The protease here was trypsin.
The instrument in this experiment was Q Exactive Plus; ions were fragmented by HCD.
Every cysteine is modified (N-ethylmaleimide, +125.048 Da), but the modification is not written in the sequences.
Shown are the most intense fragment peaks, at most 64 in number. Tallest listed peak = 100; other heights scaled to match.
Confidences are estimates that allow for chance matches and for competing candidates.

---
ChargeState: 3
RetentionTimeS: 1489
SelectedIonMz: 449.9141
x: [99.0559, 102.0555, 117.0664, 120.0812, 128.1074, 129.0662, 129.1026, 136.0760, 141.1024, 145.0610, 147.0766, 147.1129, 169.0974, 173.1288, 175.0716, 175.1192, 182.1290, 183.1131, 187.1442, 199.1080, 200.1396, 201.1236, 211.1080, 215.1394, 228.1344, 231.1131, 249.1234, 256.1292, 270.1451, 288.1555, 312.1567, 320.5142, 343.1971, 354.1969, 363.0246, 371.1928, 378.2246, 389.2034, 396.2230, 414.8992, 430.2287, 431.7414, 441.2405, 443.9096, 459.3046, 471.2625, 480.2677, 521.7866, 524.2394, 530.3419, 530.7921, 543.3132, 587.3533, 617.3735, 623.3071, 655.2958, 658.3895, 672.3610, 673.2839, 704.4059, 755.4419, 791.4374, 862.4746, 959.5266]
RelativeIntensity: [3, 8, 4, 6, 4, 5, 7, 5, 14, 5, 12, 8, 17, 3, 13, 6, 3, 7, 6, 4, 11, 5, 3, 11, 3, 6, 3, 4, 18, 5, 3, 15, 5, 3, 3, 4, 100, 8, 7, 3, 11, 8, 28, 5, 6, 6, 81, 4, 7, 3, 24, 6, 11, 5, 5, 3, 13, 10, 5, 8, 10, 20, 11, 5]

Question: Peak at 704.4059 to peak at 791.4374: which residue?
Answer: Gap: 87.0315 | Match: serine (S) | Residue mass: 87.0320

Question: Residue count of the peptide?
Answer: It has 14 residues.

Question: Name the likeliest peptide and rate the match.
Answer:
1. SSLTPASSSAGVKR (0.99)

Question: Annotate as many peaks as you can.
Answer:
m/z 147.08: a2
m/z 175.07: b2
m/z 175.12: y1
m/z 228.13: internal AGV
m/z 256.13: internal PAS
m/z 270.15: b3-18
m/z 288.16: b3
m/z 354.20: y11(3+)
m/z 371.19: b4-18
m/z 389.20: b4
m/z 396.22: y8(2+)
m/z 431.74: y9(2+)
m/z 443.91: precursor-18(3+)
m/z 459.30: y4
m/z 471.26: y10-18(2+)
m/z 480.27: y10(2+)
m/z 521.79: y11-18(2+)
m/z 530.34: y5
m/z 530.79: y11(2+)
m/z 617.37: y6
m/z 704.41: y7
m/z 791.44: y8
m/z 862.47: y9
m/z 959.53: y10